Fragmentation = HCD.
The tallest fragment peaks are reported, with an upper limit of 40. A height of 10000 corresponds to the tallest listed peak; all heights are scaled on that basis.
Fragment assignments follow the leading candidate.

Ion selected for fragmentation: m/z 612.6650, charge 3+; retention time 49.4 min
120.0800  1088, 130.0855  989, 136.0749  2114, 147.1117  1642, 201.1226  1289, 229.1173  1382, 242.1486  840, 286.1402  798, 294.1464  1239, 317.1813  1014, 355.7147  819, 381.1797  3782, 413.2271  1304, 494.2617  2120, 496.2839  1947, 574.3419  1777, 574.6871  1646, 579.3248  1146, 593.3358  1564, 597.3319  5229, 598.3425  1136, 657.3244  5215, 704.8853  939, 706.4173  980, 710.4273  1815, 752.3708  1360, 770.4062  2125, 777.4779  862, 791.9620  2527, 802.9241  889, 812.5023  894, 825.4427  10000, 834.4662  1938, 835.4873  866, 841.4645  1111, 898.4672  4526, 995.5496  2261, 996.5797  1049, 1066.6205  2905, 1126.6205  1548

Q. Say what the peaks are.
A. 147.1117 (y_1), 294.1464 (y_2), 381.1797 (y_3), 494.2617 (y_4), 657.3244 (y_5), 770.4062 (y_6), 898.4672 (y_8), 496.2839 (b_4), 597.3319 (b_5), 710.4273 (b_6), 355.7147 (b_6^2+), 825.4427 (b_7), 413.2271 (b_7^2+), 995.5496 (b_9), 130.0855 (y_1-NH3), 317.1813 (y_3-CH4SO), 834.4662 (y_8-CH4SO), 579.3248 (b_5-H2O), 201.1226 (int LS), 229.1173 (int ID), 242.1486 (int LGA), 286.1402 (int DLG), 136.0749 (imm(Y))

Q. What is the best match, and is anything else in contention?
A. RLPETIDLGALYLSM[Oxidation]K (prob. 99%)

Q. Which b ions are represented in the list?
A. b4, b5, b6, b7 and b9.

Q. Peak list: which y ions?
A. y1, y2, y3, y4, y5, y6 and y8.

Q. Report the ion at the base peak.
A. m/z 825.4427 = b_7; the first 7 residues (RLPETID), charge 1+.

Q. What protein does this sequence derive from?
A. Pleckstrin (PLEK, P08567), residues 119 to 134.